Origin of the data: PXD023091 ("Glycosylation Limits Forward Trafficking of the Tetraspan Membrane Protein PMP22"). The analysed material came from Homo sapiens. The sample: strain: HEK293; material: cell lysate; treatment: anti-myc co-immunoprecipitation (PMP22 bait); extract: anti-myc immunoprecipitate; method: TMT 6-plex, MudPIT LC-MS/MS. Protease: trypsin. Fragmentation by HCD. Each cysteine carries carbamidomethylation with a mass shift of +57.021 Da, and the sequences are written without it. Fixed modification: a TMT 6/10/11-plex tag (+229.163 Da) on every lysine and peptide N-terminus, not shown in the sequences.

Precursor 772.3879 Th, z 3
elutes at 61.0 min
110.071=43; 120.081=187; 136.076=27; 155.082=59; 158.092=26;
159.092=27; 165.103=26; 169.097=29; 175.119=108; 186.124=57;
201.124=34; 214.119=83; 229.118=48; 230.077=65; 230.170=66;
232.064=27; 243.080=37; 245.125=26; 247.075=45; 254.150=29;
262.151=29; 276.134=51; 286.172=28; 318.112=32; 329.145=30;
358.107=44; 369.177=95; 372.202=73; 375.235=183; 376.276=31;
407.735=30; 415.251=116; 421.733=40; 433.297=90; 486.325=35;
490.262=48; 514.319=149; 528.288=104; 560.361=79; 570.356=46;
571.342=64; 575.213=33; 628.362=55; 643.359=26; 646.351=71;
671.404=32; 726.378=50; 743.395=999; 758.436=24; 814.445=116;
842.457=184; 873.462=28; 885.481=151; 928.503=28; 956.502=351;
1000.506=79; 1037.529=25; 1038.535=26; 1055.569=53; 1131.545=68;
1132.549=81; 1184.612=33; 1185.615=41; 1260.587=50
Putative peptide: GQVGGDVNVEMDAAPGVDLSR
Estimated confidence: 99%
Other contenders: none
Modified residues: only the fixed ones
Chemical formula: C93[13C]4H160N27[15N]O35S
Mass error: -0.3 ppm
Explained intensity: 79%
Neutral mass: 2314.142 Da
Assignments: {"internal-PG": 155.082, "y1-NH3": 158.092, "internal-AP": 169.097, "y1": 175.119, "internal-VN-CO": 186.124, "internal-LS": 201.124, "internal-VN": 214.119, "internal-VE": 229.118, "internal-GGD": 230.077, "cleaved tag": 230.170, "y2-NH3": 245.125, "internal-MD": 247.075, "internal-PGV": 254.150, "y2": 262.151, "internal-MDA": 318.112, "internal-DVN": 329.145, "internal-PGVD": 369.177, "y7^2": 372.202, "y3": 375.235, "b2": 415.251, "a3": 486.325, "y4": 490.262, "b3": 514.319, "b4": 571.342, "b5": 628.362, "y6": 646.351, "y7-NH3": 726.378, "b6": 743.395, "y8": 814.445, "b7": 842.457, "y9": 885.481, "a8": 928.503, "b8": 956.502, "y10": 1000.506, "b9-NH3": 1038.535, "b9": 1055.569, "y11": 1131.545, "y11 iso1": 1132.549, "b10": 1184.612, "b10 iso1": 1185.615, "y12": 1260.587}